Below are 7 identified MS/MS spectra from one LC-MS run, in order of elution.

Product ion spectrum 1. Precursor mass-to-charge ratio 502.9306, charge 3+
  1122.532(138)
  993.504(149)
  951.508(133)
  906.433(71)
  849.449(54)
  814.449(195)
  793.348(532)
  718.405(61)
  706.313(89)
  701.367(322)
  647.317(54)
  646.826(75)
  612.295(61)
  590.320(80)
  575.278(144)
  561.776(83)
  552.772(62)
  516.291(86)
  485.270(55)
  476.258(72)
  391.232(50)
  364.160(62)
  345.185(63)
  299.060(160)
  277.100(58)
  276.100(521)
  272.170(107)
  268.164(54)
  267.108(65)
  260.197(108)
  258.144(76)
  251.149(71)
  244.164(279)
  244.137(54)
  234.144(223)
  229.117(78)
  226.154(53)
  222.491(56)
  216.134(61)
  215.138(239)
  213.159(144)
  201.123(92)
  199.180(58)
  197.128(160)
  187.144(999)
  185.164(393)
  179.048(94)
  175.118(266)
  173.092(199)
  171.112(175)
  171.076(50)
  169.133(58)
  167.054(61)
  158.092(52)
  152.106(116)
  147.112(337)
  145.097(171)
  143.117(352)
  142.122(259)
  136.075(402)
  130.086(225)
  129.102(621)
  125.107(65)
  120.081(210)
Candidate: LTAVEGSMKENISK
Certainty: 0.99
Modifications: none
Protein's organism: Mus musculus
Ions assigned: y(1) at 147.112 | y(2) at 234.144 | y(5) at 590.320 | y(6) at 718.405 | y(7) at 849.449 | y(9) at 993.504 | y(10) at 1122.532 | y(10)²⁺ at 561.776 | y(12)²⁺ at 646.826 | b(2) at 215.138 | y(1)-H2O at 129.102 | y(1)-NH3 at 130.086 | y(2)-H2O at 216.134 | y(10)-H2O²⁺ at 552.772 | b(2)-H2O at 197.128 | b(3)-H2O at 268.164 | a(2) at 187.144 | int(GSM) at 276.100 | int(KENI) at 485.270

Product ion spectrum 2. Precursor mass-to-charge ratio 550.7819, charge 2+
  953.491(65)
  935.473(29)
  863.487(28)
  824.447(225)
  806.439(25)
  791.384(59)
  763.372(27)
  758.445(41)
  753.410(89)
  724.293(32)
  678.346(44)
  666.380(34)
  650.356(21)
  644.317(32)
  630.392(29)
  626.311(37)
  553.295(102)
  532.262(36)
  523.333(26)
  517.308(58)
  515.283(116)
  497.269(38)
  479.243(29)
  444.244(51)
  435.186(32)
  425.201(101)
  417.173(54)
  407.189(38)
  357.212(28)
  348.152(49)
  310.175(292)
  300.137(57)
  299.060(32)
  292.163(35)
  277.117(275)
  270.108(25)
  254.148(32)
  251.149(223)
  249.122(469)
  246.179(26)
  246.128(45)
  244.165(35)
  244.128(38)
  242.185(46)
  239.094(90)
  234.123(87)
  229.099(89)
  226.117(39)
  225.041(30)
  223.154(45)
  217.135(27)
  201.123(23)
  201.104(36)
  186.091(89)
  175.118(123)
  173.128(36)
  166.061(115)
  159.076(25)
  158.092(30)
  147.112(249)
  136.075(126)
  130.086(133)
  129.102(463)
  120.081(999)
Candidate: FEASIKDYK
Certainty: 0.99
Modifications: none
Protein's organism: Mus musculus
Ions assigned: y(1) at 147.112 | y(2) at 310.175 | y(3) at 425.201 | y(4) at 553.295 | y(5) at 666.380 | y(6) at 753.410 | y(7) at 824.447 | y(8) at 953.491 | b(2) at 277.117 | b(3) at 348.152 | b(4) at 435.186 | b(7) at 791.384 | y(1)-H2O at 129.102 | y(1)-NH3 at 130.086 | y(2)-H2O at 292.163 | y(3)-H2O at 407.189 | y(7)-H2O at 806.439 | y(8)-H2O at 935.473 | b(4)-H2O at 417.173 | a(2) at 249.122 | int(AS) at 159.076 | int(SI-CO) at 173.128 | int(SI) at 201.123 | int(IK) at 242.185 | int(KD) at 244.128 | int(IKD) at 357.212 | int(SIKD) at 444.244 | Imm-F at 120.081 | Imm-Y at 136.075

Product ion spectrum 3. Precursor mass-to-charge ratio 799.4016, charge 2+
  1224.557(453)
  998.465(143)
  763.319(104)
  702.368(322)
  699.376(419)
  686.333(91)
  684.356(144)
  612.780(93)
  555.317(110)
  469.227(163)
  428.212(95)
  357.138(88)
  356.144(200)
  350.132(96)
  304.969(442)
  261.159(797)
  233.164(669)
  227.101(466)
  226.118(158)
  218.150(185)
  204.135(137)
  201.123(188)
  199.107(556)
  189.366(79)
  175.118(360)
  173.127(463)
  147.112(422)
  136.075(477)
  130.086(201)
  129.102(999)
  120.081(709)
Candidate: LFLPEGPC[Carbamidomethyl]EHTVAK
Certainty: 0.99
Modifications: carbamidomethylation on C8
Ions assigned: y(1) at 147.112 | y(2) at 218.150 | y(5) at 555.317 | y(6) at 684.356 | y(9) at 998.465 | y(11) at 1224.557 | y(11)²⁺ at 612.780 | b(2) at 261.159 | y(1)-H2O at 129.102 | y(1)-NH3 at 130.086 | y(2)-NH3 at 201.123 | a(2) at 233.164 | int(PE-CO) at 199.107 | int(PE) at 227.101 | Imm-F at 120.081

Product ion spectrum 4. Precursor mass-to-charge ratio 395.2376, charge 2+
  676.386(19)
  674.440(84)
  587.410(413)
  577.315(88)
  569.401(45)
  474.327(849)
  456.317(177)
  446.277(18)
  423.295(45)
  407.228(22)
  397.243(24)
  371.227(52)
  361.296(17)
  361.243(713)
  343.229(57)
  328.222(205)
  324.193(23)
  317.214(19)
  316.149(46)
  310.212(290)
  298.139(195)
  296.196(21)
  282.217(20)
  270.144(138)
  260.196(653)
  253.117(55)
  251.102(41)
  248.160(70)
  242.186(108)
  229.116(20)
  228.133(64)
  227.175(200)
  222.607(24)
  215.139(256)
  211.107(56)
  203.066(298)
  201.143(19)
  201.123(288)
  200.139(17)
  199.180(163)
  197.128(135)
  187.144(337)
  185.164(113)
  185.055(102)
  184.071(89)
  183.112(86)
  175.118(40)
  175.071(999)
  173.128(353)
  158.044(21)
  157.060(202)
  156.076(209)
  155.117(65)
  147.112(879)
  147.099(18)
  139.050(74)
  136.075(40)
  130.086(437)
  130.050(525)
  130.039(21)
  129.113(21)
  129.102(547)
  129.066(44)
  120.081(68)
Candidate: DSLLTLK
Certainty: 0.99
Modifications: none
Protein's organism: Mus musculus
Ions assigned: y(1) at 147.112 | y(2) at 260.196 | y(3) at 361.243 | y(4) at 474.327 | y(5) at 587.410 | y(6) at 674.440 | b(2) at 203.066 | b(3) at 316.149 | y(1)-H2O at 129.102 | y(1)-NH3 at 130.086 | y(2)-H2O at 242.186 | y(3)-H2O at 343.229 | y(4)-H2O at 456.317 | y(5)-H2O at 569.401 | b(2)-H2O at 185.055 | b(3)-H2O at 298.139 | a(2) at 175.071 | int(SL-CO) at 173.128 | int(SL-H2O) at 183.112 | int(LT-CO) at 187.144 | int(LT-H2O) at 197.128 | int(LL-CO) at 199.180 | int(SL) at 201.123 | int(LT) at 215.139 | int(LL) at 227.175 | int(LLT-H2O) at 310.212 | int(LLT) at 328.222

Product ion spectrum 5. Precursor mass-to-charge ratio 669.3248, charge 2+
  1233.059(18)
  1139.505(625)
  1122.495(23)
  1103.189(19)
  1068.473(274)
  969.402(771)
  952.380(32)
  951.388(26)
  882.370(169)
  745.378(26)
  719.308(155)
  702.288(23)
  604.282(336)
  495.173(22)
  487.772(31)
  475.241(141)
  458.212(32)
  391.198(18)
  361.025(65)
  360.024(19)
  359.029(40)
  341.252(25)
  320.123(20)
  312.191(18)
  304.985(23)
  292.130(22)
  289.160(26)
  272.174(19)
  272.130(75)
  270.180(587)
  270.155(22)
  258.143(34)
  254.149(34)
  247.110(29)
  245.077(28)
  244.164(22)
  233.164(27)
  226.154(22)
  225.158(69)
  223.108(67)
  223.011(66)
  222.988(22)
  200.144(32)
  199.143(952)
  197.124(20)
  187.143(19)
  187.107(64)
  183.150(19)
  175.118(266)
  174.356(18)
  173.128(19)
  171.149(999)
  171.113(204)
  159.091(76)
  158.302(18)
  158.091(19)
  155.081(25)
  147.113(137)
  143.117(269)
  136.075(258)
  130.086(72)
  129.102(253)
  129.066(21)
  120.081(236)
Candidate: VVAVSYDEWNR
Certainty: 0.99
Modifications: none
Protein's organism: Mus musculus
Ions assigned: y(1) at 175.118 | y(2) at 289.160 | y(3) at 475.241 | y(4) at 604.282 | y(5) at 719.308 | y(6) at 882.370 | y(7) at 969.402 | y(8) at 1068.473 | y(9) at 1139.505 | b(2) at 199.143 | b(3) at 270.180 | y(1)-NH3 at 158.091 | y(3)-NH3 at 458.212 | y(5)-NH3 at 702.288 | y(7)-H2O at 951.388 | y(7)-NH3 at 952.380 | a(2) at 171.149 | int(VA-CO) at 143.117 | int(VA) at 171.113 | int(VS) at 187.107 | int(DE) at 245.077 | int(AVS) at 258.143 | int(SYDE) at 495.173 | Imm-Y at 136.075 | Imm-W at 159.091

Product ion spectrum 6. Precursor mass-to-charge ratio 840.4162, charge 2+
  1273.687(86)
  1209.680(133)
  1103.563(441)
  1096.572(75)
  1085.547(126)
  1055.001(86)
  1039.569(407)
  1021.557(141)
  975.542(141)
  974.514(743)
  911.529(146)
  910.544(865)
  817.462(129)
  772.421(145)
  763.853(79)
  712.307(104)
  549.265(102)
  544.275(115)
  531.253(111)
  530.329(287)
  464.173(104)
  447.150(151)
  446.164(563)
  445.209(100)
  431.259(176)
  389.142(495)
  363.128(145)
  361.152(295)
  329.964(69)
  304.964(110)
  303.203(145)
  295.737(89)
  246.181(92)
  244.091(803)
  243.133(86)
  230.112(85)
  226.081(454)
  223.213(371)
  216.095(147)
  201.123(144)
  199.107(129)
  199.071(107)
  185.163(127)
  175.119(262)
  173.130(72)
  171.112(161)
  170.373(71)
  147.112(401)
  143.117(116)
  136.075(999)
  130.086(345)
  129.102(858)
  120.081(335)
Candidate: ENYGIEPTM[Oxidation]VVQGVK
Certainty: 0.99
Modifications: oxidation on M9
Protein's organism: Mus musculus
Ions assigned: y(1) at 147.112 | y(2) at 246.181 | y(3) at 303.203 | y(4) at 431.259 | y(5) at 530.329 | y(10) at 1103.563 | y(12) at 1273.687 | b(2) at 244.091 | b(4) at 464.173 | y(1)-H2O at 129.102 | y(1)-NH3 at 130.086 | y(10)-CH4SO at 1039.569 | y(10)-H2O at 1085.547 | y(12)-CH4SO at 1209.680 | b(2)-H2O at 226.081 | b(3)-H2O at 389.142 | b(4)-H2O at 446.164 | b(4)-NH3 at 447.150 | a(2) at 216.095 | int(GI-CO) at 143.117 | int(GI) at 171.112 | int(PT) at 199.107 | int(IE) at 243.133 | int(PTM[Oxidation]V) at 445.209 | int(PTM[Oxidation]VV) at 544.275 | Imm-Y at 136.075

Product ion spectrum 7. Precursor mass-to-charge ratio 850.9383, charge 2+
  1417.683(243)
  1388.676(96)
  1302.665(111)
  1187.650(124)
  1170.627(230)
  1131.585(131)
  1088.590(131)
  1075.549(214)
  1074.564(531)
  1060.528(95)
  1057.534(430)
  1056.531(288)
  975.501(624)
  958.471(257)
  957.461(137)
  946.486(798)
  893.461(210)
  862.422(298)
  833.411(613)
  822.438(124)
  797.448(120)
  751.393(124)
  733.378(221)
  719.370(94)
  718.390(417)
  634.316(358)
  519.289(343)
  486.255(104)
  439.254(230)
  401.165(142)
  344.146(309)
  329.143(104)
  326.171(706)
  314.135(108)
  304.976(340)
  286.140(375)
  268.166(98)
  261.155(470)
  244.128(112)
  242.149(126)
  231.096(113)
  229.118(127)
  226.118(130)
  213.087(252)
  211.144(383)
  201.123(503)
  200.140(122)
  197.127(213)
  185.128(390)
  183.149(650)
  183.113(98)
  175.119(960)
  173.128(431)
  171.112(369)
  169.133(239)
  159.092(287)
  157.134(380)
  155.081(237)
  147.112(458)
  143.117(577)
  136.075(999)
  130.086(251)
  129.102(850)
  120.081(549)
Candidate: GILDDLQLDSSAQAVR
Certainty: 0.99
Modifications: none
Protein's organism: Mus musculus
Ions assigned: y(1) at 175.119 | y(7) at 718.390 | y(8) at 833.411 | y(9) at 946.486 | y(10) at 1074.564 | y(11) at 1187.650 | y(12) at 1302.665 | y(13) at 1417.683 | y(15)²⁺ at 822.438 | b(2) at 171.112 | y(10)-H2O at 1056.531 | y(10)-NH3 at 1057.534 | y(11)-NH3 at 1170.627 | a(2) at 143.117 | int(LDD) at 344.146

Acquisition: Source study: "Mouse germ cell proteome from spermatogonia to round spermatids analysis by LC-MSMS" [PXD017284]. Sample organism: Mus musculus. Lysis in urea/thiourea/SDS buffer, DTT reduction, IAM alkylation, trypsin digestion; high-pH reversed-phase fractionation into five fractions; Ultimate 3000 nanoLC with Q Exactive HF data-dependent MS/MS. Experimental condition: material: male germ cells; fraction: fraction 2. Cleavage enzyme: trypsin. MS2 spectra: HCD, acquired on Q Exactive HF.